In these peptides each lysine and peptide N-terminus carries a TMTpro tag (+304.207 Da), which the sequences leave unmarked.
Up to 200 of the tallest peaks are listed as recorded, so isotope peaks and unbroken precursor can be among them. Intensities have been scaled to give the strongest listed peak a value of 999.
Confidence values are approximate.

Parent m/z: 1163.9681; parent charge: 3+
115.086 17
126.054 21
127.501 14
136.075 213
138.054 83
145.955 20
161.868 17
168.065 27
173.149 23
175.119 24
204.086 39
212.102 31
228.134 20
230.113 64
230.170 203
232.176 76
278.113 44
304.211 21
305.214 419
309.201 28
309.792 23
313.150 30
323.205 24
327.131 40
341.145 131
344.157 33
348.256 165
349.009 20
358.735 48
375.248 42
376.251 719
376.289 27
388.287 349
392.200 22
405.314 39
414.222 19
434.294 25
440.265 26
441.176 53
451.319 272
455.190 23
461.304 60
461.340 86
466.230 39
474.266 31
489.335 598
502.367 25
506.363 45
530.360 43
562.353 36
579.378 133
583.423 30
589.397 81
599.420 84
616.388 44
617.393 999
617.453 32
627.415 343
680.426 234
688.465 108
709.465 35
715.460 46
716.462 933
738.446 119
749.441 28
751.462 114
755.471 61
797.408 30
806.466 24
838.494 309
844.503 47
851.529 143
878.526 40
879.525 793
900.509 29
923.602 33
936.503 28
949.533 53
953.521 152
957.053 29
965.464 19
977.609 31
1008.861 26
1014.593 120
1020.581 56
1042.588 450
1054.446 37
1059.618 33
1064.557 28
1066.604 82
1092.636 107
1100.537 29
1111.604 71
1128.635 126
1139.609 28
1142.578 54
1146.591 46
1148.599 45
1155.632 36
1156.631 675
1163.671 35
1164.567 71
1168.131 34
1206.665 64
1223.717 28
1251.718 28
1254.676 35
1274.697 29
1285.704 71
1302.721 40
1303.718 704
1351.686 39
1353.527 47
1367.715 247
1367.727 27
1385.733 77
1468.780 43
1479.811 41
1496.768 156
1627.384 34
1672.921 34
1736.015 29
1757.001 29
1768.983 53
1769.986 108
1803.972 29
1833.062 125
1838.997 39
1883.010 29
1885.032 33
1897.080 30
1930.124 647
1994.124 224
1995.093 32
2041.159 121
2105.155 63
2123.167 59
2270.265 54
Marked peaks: y1 = 451.319, y2 = 579.378, y3 = 680.426, y4 = 751.462, y5 = 838.494, y6 = 953.521, y7 = 1066.604, y10 = 1367.715, y11++ = 900.509, y12 = 1897.080, y13 = 1994.124, b1 = 376.251, b2 = 489.335, b3 = 617.393, b4 = 716.462, b5 = 879.525, b6 = 1042.588, b7 = 1156.631, b10 = 1496.768, b13 = 2123.167, y1-NH3 = 434.294, y2-NH3 = 562.353, y6-NH3 = 936.503, y9-CH4SO = 1206.665, y10-CH4SO = 1303.718, y11-CH4SO = 1736.015, y12-CH4SO = 1833.062, y13-CH4SO = 1930.124, y16-CH4SO = 2270.265, b7-NH3 = 1139.609, b9-NH3 = 1351.686, b13-H2O = 2105.155, a1 = 348.256, a2 = 461.340, a3 = 589.397, a4 = 688.465, a5 = 851.529, a6 = 1014.593, a7 = 1128.635, a10 = 1468.780, internal-NP = 212.102, internal-QV = 228.134, internal-TQ = 230.113, internal-YN = 278.113, internal-YY = 327.131, internal-PDQ = 341.145, internal-YYN = 441.176, internal-NPDQ = 455.190, internal-PK-CO = 502.367, internal-PK = 530.360, internal-PPK = 627.415, internal-QPPK = 755.471, Imm-Y = 136.075, intact tag = 305.214
Possible peptides: {"AIQVYYNPDQPPKPGM[Oxidation]IDSATQK": "near certain, 99%"}
Calculated mass: 3488.8795 Da
Precursor error: +0.8 ppm
Intensity explained: 75%
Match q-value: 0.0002
Neutral mass: 3488.882 Da
Order not shown by the fragments: P8-Q10, P14-M16

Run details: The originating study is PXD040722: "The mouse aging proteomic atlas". Sample: Mus musculus. The digesting enzyme was trypsin. The data come from Orbitrap Fusion Lumos.